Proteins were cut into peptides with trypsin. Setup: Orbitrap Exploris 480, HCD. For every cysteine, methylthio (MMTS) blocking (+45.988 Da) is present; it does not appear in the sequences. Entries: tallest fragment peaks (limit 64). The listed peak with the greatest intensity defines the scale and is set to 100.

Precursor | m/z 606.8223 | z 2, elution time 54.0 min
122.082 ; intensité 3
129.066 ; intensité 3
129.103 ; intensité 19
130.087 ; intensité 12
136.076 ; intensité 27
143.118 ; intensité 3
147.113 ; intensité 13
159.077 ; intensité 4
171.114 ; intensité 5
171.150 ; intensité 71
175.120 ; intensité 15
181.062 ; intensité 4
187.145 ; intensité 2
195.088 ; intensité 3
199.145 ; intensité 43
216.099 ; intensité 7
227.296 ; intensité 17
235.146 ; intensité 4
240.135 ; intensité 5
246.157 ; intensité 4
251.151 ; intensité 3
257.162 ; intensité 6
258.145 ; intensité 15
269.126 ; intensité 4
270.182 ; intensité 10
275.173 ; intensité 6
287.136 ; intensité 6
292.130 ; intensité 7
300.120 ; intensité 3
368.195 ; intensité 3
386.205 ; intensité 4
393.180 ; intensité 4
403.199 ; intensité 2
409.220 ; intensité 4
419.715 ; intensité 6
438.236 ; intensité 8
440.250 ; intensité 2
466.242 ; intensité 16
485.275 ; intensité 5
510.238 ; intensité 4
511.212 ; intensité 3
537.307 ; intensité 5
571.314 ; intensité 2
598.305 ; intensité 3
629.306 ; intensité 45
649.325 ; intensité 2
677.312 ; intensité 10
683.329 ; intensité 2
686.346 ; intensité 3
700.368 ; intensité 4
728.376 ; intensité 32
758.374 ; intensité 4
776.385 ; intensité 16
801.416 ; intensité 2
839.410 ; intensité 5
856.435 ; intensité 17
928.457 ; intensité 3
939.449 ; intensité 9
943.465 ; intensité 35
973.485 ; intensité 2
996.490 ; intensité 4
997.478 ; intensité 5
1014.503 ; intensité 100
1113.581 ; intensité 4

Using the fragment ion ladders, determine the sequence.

The neutral mass of the precursor (m/z 606.8223, 2+) is 1211.630 Da.

y ladder, starting at 19.018 for water plus a proton, read from the C-terminus:
y1 175.120: +156.102 = R
y2 246.157: +71.037 = A
y3 409.220: +163.063 = Y
y4 466.242: +57.022 = G
y5 629.306: +163.064 = Y
y6 728.376: +99.070 = V
y7 856.435: +128.059 = Q
y8 943.465: +87.030 = S
y9 1014.503: +71.038 = A
y10 1113.581: +99.078 = V
Going from the last y ion to the whole peptide (MH+): 99.06 = V

We read the b series from the N-terminus, starting from a proton (1.007):
b2 199.145: +198.138 = a mass that would fit V + V
b3 270.182: +71.037 = A
b5 485.275: +215.093 = perhaps N + T, or Q + S (order unknown)

It matches VVASQVYGYAR, which is 1211.630 Da by calculation.

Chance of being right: 99%
Annotation:
- y1, 175.120
- y2, 246.157
- y3, 409.220
- y4, 466.242
- y5, 629.306
- y6, 728.376
- y7, 856.435
- y8, 943.465
- y9, 1014.503
- y10, 1113.581
- b2, 199.145
- b3, 270.182
- b5, 485.275
- y7-NH3, 839.410
- y9-H2O, 996.490
- y9-NH3, 997.478
- a2, 171.150
- prec-NH3^2+, 598.305
- int(VA-CO), 143.118
- int(AS), 159.077
- int(VA), 171.114
- int(SQ), 216.099
- int(VAS-H2O), 240.135
- int(VAS), 258.145
- int(ASQ-H2O), 269.126
- int(ASQ), 287.136
- int(GYA), 292.130
- int(VASQ), 386.205
- Y immonium, 136.076